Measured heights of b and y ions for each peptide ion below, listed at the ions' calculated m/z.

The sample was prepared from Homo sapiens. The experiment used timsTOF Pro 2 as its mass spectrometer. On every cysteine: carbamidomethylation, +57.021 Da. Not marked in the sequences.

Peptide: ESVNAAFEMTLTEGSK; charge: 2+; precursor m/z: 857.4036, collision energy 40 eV
291.1663; 24 <y3>
420.2089; 42 <y4>
501.2303; 100 <b5>
521.2566; 35 <y5>
572.2675; 48 <b6>
634.3406; 33 <y6>
719.3359; 49 <b7>
735.3883; 42 <y7>
848.3785; 35 <b8>
866.4288; 50 <y8>
995.4714; 33 <y9>
1142.5398; 51 <y10>
1213.5769; 58 <y11>
1284.6140; 43 <y12>
1398.6570; 10 <y13>

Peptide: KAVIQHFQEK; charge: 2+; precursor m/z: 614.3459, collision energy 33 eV
299.2078; 100 <b3>
412.2918; 64 <b4>
677.4093; 23 <b6>
688.3413; 28 <y5>
816.3999; 37 <y6>
929.4839; 27 <y7>
952.5363; 47 <b8>
1099.5895; 34 <y9>

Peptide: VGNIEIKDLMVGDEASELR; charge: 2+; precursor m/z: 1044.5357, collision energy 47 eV
575.3148; 95 <y5>
626.3508; 62 <b6>
869.4727; 8 <b8>
876.4058; 100 <y8>
975.4742; 73 <y9>
1106.5146; 87 <y10>
1219.5988; 23 <y11>
1269.6871; 51 <b12>
1462.7206; 8 <y13>

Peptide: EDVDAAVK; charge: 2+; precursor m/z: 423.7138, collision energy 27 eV
317.2183; 96 <y3>
388.2554; 75 <y4>
503.2824; 100 <y5>
601.2464; 51 <b6>
602.3508; 64 <y6>
717.3777; 95 <y7>

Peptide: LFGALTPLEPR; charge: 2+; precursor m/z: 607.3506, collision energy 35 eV
318.1812; 49 <b3>
502.3024; 100 <b5>
611.3511; 66 <y5>
712.3988; 91 <y6>
825.4829; 82 <y7>
896.5200; 65 <y8>
953.5414; 42 <y9>
1100.6099; 40 <y10>

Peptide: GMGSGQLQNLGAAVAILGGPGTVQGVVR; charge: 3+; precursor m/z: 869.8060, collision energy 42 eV
430.2773; 42 <y4>
456.7667; 87 <y9++>
485.2774; 73 <y10++>
558.3358; 44 <y5>
570.3302; 100 <y12++>
626.8723; 57 <y13++>
631.2868; 31 <b7>
657.4042; 59 <y6>
758.4519; 43 <y7>
759.3454; 48 <b8>
811.4728; 45 <y18++>
815.4734; 34 <y8>
873.3883; 39 <b9>
912.5261; 66 <y9>
969.5476; 66 <y10>
986.4724; 34 <b10>
1026.5691; 80 <y11>
1114.5310; 29 <b12>
1139.6531; 49 <y12>
1185.5681; 22 <b13>
1252.7372; 44 <y13>
1284.6365; 35 <b14>
1355.6736; 55 <b15>
1422.8428; 28 <y15>

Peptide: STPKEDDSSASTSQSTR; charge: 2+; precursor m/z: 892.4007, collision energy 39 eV
363.1987; 100 <y3>
543.2773; 55 <b5>
658.3043; 45 <b6>
679.3369; 52 <y6>
766.3690; 71 <y7>
773.3312; 39 <b7>
837.4061; 44 <y8>
1011.4702; 54 <y10>
1018.4324; 50 <b10>
1126.4971; 52 <y11>
1241.5240; 37 <y12>
1370.5667; 98 <y13>

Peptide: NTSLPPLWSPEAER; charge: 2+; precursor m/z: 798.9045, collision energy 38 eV
303.1299; 83 <b3>
416.2140; 48 <b4>
601.2940; 100 <y5>
688.3260; 46 <y6>
723.4036; 76 <b7>
874.4053; 58 <y7>
909.4828; 65 <b8>
996.5149; 46 <b9>
1084.5422; 31 <y9>
1181.5950; 41 <y10>
1294.6790; 18 <y11>

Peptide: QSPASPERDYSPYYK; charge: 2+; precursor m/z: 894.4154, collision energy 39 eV
310.1761; 47 <y2>
384.1878; 57 <b4>
570.2922; 49 <y4>
697.3151; 52 <b7>
820.3876; 69 <y6>
968.4432; 100 <b9>
1218.5386; 95 <b11>
1317.6110; 23 <y10>
1478.6547; 65 <b13>